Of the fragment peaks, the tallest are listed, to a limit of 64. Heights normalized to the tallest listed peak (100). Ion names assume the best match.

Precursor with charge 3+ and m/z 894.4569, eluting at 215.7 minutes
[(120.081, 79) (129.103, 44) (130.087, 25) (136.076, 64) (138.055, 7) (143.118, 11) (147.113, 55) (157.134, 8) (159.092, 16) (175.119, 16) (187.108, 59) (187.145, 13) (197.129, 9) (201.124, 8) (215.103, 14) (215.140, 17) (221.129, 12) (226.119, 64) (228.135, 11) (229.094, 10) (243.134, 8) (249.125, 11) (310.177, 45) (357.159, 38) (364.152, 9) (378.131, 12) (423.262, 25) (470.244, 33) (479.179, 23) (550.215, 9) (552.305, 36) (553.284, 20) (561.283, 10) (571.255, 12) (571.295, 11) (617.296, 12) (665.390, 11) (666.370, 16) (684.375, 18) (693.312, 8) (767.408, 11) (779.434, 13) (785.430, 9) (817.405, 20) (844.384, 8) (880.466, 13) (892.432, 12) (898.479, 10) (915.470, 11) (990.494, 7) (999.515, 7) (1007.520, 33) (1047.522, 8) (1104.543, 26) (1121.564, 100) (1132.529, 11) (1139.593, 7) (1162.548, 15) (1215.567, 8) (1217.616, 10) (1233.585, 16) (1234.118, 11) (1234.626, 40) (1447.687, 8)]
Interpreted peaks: 147.113 [y1 +K], 310.177 [y2 +Y], 423.262 [y3 +L], 552.305 [y4 +E], 665.390 [y5 +I], 779.434 [y6 +N], 1007.520 [y8 +NN], 1121.564 [y9 +N], 561.283 [y9 2+], 892.432 [y15 2+], 1234.118 [y21 2+], 215.103 [b2 +DV], 571.255 [b5 +PQM], 898.479 [b8 +ITI], 999.515 [b9 +T], 1447.687 [b13], 129.103 [y1-H2O], 130.087 [y1-NH3], 990.494 [y8-NH3], 1104.543 [y9-NH3], 1217.616 [y10-NH3], 1047.522 [y18-NH3 2+], 880.466 [b8-H2O], 187.108 [a2], 187.145 [internal IT-CO], 197.129 [internal VP], 215.140 [internal IT], 221.129 [internal TF-CO], 226.119 [internal PQ], 228.135 [internal IN], 229.094 [internal NN], 243.134 [internal IE], 249.125 [internal TF], 357.159 [internal PQM], 364.152 [internal TFD], 378.131 [internal FDD], 470.244 [internal PQMI], 479.179 [internal TFDD], 571.295 [internal PQMIT], 684.375 [internal PQMITI], 120.081 [F immonium], 136.076 [Y immonium]
Interpretation: DVPQMITITFDDAINNNNIELYK (prob. 0.99)
Modifications: none
Error: +16.2 ppm
Explained intensity: 78%
Cleavages seen: 13 of 22
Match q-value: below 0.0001
Observed mass: 2680.349 Da

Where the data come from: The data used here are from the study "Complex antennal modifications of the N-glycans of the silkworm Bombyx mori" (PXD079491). The sample originates from Bombyx mori. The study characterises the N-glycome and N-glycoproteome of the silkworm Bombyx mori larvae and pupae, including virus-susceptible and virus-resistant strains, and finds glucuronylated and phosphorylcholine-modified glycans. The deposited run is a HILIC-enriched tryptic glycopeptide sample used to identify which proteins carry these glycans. Sample details: extract: HILIC glycopeptide enrichment, trypsin in-solution digest. Protease for the digest: trypsin. The instrument was Q Exactive HF, and the fragmentation method was HCD.